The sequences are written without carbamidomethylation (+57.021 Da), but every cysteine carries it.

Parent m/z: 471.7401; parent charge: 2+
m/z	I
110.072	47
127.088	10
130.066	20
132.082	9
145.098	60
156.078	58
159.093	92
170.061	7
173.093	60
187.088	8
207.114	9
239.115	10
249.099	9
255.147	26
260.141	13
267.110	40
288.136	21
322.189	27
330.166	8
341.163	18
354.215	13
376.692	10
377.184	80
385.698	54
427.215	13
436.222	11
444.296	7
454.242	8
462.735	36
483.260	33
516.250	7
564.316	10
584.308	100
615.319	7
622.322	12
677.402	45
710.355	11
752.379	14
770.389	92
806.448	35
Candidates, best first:
1. ATWTEVVH	0.99
Theoretical neutral mass: 941.4607 Da
Error: +5.3 ppm
Protein: Dual specificity calcium/calmodulin-dependent 3',5'-cyclic nucleotide phosphodiesterase 1C (PDE1C, Q14123)
Residues: 508-515
Species: Homo sapiens
Observed mass: 941.466 Da
Stretches of unproven order: none
Assigned peaks: [(110.072, "H immonium"), (145.098, "a2"), (156.078, "y1"), (159.093, "W immonium"), (173.093, "b2"), (255.147, "y2"), (260.141, "internal TW-CO"), (288.136, "internal TW"), (330.166, "internal TEV"), (341.163, "b3-H2O"), (354.215, "y3"), (376.692, "y6-H2O^2+"), (385.698, "y6^2+"), (427.215, "y7-H2O^2+"), (436.222, "y7^2+"), (462.735, "precursor-H2O^2+"), (483.260, "y4"), (516.250, "internal WTEV"), (584.308, "y5"), (752.379, "y6-H2O"), (770.389, "y6")]

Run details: Source species: Homo sapiens. Fragmentation was carried out by HCD.